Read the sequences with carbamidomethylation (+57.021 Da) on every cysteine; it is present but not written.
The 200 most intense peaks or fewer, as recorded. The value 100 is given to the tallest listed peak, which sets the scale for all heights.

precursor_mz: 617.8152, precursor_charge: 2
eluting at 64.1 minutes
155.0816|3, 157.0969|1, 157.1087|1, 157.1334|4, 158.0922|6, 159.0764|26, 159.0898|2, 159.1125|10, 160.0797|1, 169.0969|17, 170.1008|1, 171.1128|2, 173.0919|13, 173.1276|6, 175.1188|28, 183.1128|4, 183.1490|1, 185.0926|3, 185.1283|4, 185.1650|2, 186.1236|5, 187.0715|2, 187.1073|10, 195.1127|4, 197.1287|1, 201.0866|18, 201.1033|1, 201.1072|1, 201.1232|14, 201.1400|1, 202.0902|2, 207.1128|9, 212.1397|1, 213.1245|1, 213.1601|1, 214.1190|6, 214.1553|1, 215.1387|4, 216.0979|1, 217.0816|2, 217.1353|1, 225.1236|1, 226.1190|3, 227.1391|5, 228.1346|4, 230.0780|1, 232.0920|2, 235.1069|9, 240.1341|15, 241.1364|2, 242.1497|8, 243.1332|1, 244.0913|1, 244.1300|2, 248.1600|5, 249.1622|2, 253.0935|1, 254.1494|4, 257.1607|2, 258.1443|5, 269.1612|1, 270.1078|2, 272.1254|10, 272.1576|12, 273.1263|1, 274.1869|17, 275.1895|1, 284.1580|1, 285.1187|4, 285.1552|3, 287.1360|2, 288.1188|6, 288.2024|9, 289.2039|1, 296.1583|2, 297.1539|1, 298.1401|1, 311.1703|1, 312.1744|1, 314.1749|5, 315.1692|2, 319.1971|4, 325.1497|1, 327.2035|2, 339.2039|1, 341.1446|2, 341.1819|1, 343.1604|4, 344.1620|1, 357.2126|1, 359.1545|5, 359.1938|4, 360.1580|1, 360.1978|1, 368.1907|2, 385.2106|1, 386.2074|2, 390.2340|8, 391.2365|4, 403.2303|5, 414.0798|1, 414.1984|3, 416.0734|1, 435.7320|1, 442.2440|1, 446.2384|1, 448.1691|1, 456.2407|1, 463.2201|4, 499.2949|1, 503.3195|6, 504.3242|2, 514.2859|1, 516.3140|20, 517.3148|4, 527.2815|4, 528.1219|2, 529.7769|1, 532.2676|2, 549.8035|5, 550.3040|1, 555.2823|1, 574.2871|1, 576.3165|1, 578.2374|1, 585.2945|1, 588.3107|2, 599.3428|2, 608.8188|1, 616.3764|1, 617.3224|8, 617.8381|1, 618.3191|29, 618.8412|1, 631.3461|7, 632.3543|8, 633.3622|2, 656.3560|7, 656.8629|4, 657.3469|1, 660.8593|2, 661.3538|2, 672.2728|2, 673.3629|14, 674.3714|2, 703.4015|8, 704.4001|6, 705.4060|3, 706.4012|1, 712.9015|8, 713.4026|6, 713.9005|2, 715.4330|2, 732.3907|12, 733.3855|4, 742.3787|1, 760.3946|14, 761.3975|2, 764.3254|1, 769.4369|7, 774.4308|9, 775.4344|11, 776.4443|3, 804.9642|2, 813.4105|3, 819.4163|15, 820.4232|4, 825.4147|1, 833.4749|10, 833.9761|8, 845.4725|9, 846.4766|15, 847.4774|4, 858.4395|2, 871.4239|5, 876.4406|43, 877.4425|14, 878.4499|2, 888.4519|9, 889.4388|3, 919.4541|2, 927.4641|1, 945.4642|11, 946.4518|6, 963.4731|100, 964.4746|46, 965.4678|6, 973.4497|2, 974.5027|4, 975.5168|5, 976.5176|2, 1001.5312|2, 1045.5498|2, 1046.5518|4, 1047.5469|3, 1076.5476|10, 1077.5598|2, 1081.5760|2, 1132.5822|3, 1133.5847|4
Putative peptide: SAISGSTDLEVR (high)
Error: -3.4 ppm; Intensity explained: 43%; Cleavages seen: 10 of 11; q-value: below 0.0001; From protein: Methionine--tRNA ligase (metG, Q5LTL1); Position in protein: 173-184; Species: Ruegeria pomeroyi; Measured neutral mass: 1233.616 Da
Explained peaks:
y(1)-H2O: 157.11
internal-AI-CO: 157.13
y(1)-NH3: 158.09
b(2): 159.08
b(2) isotope: 160.08
internal-IS-CO: 173.13
y(1): 175.12
internal-IS-H2O: 183.11
internal-AI: 185.13
internal-IS: 201.12
internal-LE-CO: 215.14
internal-TD: 217.08
internal-LE-H2O: 225.12
internal-SGS: 232.09
internal-LE: 243.13
b(3)-H2O: 254.15
y(2)-NH3: 257.16
b(3): 272.16
y(2): 274.19
y(2) isotope: 275.19
b(4)-H2O: 341.18
b(4): 359.19
b(4) isotope: 360.20
y(3)-NH3: 386.21
y(3): 403.23
y(4): 516.31
y(4) isotope: 517.31
y(10)-H2O++: 529.78
p-H2O++: 608.82
y(5): 631.35
y(6): 732.39
y(7): 819.42
y(7) isotope: 820.42
y(8)-H2O: 858.44
y(8): 876.44
y(8) isotope: 877.44
y(8) 2nd isotope: 878.45
y(9)-H2O: 945.46
y(9)-NH3: 946.45
y(9): 963.47
y(9) isotope: 964.47
y(10): 1076.55
y(10) isotope: 1077.56
Looks chimeric with: VSAEAAAEIAATK, 2+, precursor 616.33. Ions: b(2) 187.11, y(2) 248.16, b(3) 258.14, y(3) 319.20, y(4) 390.23, y(5) 503.32, y(7) 703.40, y(8) 774.43, y(9) 845.47, y(11) 1045.55, y(12) 1132.58

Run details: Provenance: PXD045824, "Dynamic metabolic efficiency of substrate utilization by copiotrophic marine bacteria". Species listed for the study: Alteromonas macleodii and Ruegeria pomeroyi DSS-3. Digested with trypsin. The experiment used Orbitrap Fusion as its mass spectrometer.